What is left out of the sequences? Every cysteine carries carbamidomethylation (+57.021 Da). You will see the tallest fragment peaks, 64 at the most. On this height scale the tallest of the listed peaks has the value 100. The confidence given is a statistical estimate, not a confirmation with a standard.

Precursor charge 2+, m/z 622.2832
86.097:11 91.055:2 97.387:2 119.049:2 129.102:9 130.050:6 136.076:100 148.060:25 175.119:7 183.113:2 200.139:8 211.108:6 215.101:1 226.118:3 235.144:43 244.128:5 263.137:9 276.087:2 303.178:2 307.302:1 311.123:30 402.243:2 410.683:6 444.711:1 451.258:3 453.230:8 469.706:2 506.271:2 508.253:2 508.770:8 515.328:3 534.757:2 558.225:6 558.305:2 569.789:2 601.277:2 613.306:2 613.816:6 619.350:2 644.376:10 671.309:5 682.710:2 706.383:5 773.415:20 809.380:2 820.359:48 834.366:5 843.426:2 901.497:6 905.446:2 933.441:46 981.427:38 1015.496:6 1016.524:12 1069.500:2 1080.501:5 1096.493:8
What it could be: {"YVGDRNDIYE": "very strong, 99%"}
Chemical formula: C54H78N14O20 | Monoisotopic mass: 1242.5517 Da | Error: +0.1 ppm | Share of listed intensity explained: 67% | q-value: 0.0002 | From protein: Acyl carrier protein (NEZAVI_LOCUS12985, A0A9P0HM47) | Location: 139-148 | Residues whose order the peaks leave open: G3-D4, R5-D7
Marked peaks: {"immonium L/I": 86.097, "y1-H2O": 130.050, "immonium Y": 136.076, "y1": 148.060, "a2": 235.144, "b2": 263.137, "y2": 311.123, "b7 2+": 410.683, "y6": 809.380, "b7": 820.359, "a8": 905.446, "b8": 933.441, "y8": 981.427, "y9": 1080.501}

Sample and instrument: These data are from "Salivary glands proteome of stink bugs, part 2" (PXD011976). Species sampled: Nezara viridula. The sample: material: salivary glands; sex and stage: mature female; extract: soluble protein extract, trypsin digest. Digestion protease: trypsin. Run on Q Exactive Plus.